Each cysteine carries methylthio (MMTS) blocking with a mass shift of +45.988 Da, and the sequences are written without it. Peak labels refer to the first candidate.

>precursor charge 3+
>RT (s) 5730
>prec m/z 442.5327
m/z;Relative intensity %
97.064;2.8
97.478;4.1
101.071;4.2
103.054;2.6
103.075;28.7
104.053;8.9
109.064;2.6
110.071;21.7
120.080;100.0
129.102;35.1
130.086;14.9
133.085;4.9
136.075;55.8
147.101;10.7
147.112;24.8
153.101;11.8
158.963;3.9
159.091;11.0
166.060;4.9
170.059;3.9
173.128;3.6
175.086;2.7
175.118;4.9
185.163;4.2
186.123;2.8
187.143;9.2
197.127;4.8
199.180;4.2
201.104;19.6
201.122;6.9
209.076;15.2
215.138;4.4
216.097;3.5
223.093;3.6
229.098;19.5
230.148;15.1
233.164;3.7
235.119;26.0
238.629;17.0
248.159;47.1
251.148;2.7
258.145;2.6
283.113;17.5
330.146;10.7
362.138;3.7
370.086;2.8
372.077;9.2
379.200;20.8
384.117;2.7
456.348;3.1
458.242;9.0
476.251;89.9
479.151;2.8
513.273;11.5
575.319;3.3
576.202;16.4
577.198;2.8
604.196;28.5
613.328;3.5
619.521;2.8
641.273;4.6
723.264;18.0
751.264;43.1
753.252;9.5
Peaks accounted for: 104.05 -> Imm-M, 110.07 -> Imm-H, 120.08 -> Imm-F, 129.10 -> y1-H2O, 130.09 -> y1-NH3, 136.08 -> Imm-Y, 147.11 -> y1, 197.13 -> internal-VP, 201.10 -> internal-PM-CO, 229.10 -> internal-PM, 230.15 -> y2-H2O, 235.12 -> b2, 238.63 -> y4^2, 248.16 -> y2, 330.15 -> internal-PMT, 370.09 -> internal-CGY, 379.20 -> y3, 384.12 -> b3, 458.24 -> y4-H2O, 476.25 -> y4, 575.32 -> y5, 576.20 -> a5, 604.20 -> b5, 751.26 -> b6
Best match: PHCGYFVPMTK
Confidence in the match: 99%
Other possibilities: n/a
Modified residues: only the fixed ones | Chemical formula: C60H88N14O14S3 | Monoisotopic mass: 1324.5767 Da | Share of listed intensity explained: 71% | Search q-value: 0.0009 | Organism: Saccharomyces cerevisiae | Observed mass: 1324.576 Da | Order not fixed by the main ion series: P1-H2, G4-Y5

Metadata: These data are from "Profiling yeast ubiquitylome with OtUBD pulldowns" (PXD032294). The analysed material came from Saccharomyces cerevisiae. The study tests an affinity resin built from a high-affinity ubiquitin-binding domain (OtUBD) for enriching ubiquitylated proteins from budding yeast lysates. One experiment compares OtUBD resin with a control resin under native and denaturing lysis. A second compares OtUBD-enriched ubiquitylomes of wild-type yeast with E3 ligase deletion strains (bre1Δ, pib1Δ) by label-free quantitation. Conditions of this sample: material: whole cell lysate, affinity pulldown eluate; medium: YPD; time: mid-exponential phase. The proteins had been digested by trypsin. Acquisition instrument: Q Exactive.